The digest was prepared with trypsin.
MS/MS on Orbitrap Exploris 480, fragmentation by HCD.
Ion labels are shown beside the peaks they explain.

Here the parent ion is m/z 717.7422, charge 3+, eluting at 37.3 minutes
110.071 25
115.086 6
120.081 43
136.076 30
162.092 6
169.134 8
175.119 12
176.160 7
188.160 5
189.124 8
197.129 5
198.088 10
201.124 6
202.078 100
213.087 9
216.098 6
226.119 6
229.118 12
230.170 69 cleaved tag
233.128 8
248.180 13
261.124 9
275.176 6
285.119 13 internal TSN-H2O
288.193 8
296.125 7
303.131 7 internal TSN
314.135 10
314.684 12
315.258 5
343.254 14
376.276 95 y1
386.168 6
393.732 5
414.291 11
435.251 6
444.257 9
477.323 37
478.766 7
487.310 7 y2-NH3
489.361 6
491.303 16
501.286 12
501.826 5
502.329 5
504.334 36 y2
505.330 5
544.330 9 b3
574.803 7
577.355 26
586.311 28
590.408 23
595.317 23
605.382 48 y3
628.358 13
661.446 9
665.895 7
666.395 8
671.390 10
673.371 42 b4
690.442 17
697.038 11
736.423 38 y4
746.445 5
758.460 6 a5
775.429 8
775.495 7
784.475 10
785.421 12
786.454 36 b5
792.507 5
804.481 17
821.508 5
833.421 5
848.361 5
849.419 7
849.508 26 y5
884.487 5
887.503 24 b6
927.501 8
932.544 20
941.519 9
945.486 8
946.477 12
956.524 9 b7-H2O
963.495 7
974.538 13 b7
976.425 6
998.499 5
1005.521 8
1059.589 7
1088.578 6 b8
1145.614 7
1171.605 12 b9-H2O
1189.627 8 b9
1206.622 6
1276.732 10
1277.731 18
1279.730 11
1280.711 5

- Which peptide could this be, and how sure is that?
  [TMT6plex]-SNLELTSNTLLMTQK[TMT6plex] (confidence 99%)

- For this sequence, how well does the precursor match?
  Using the theoretical m/z of 717.7414, one obtains an error of +1.2 ppm.

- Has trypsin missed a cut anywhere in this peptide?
  Zero.

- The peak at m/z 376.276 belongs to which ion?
  The m/z 376.276 peak is y1, meaning the last residue (K), charge 1+.